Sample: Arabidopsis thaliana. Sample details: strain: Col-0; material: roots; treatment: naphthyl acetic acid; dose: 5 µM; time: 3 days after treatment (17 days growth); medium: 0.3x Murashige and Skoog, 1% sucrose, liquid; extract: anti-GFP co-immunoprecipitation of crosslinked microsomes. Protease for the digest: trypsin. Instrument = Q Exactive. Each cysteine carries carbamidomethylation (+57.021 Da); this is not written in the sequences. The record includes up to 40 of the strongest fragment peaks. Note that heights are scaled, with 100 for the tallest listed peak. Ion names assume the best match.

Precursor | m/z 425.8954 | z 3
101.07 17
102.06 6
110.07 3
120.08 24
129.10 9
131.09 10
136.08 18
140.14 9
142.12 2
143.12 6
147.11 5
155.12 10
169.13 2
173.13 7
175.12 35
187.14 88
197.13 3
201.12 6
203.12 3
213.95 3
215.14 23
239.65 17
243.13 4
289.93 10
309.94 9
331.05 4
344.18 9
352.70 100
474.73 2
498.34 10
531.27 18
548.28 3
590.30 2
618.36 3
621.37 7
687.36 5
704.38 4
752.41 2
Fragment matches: 175.12 y1 +R, 239.65 y3^2 +FR, 352.70 y5^2 +PE, 474.73 y7^2 +ED, 531.27 y8^2 +L, 215.14 b2 +TL, 590.30 y4-NH3, 687.36 y5-NH3, 344.18 y5-NH3^2, 197.13 b2-H2O, 187.14 a2, 243.13 internal-LE, 102.06 immonium E, 120.08 immonium F
Match: TLLEDPEFRR (secure, 99%)
Molecular formula: C56H90N16O18
Monoisotopic mass: 1274.6619 Da
Error: +1.9 ppm
Backbone bonds with an ion: 5 of 9
Measured neutral mass: 1274.664 Da